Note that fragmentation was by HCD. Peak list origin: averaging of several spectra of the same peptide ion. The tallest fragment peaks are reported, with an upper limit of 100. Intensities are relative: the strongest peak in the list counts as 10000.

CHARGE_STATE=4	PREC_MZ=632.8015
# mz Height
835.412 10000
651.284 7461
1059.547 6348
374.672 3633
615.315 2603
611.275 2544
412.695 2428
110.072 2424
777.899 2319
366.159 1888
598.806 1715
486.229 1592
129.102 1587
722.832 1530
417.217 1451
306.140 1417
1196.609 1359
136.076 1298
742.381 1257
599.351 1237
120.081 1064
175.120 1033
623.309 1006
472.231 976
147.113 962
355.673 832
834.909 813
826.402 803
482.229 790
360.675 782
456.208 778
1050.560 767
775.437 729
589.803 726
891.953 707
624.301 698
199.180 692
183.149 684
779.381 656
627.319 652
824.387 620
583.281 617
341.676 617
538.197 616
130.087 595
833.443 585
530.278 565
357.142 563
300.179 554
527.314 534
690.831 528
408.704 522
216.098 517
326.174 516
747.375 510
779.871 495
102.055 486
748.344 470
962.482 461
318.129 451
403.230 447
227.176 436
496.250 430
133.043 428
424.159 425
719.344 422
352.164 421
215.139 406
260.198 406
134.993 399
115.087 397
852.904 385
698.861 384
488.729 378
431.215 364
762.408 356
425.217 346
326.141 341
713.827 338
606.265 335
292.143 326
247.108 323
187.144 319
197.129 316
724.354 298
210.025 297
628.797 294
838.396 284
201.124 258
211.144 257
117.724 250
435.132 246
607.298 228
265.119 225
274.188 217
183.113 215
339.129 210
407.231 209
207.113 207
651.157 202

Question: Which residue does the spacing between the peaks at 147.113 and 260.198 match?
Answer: The gap amounts to 113.085; the matching residue is leucine or isoleucine (L/I) at residue mass 113.084.

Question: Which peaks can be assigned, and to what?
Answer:
| m/z | ion |
|---|---|
| 147.113 | y1 +K |
| 260.198 | y2 +L |
| 407.231 | y3 +M(+15.99) |
| 775.437 | y7 |
| 607.298 | y11²⁺ |
| 722.832 | y13²⁺ +C(+57.02)A |
| 779.381 | y14²⁺ +I |
| 852.904 | y15²⁺ +F |
| 482.229 | b4 |
| 611.275 | b5 +E |
| 306.140 | b5²⁺ |
| 355.673 | b6²⁺ +V |
| 824.387 | b7 +N |
| 412.695 | b7²⁺ |
| 486.229 | b8²⁺ +F |
| 129.102 | y1-H2O |
| 130.087 | y1-NH3 |
| 690.831 | y13-CH4SO²⁺ |
| 713.827 | y13-H2O²⁺ |
| 747.375 | y14-CH4SO²⁺ |
| 583.281 | a5 |
| 102.055 | immonium E |
| 110.072 | immonium H |
| 120.081 | immonium F |
| 133.043 | immonium C(cam) |
| 779.871 | y14²⁺ 13C |

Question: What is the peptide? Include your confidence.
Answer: MRGHEVNFIC(+57.02)ADDAHGTPIM(+15.99)LK [99%]

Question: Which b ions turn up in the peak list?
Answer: b4, b5, b6, b7 and b8.

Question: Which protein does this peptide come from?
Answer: Methionine--tRNA ligase (metG, P00959), residues 41 to 62.

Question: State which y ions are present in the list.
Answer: y1, y2, y3, y7, y11, y13, y14 and y15.

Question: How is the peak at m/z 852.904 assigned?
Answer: m/z 852.904 corresponds to y15²⁺, i.e. the last 15 residues (FICADDAHGTPIMLK), charge 2+.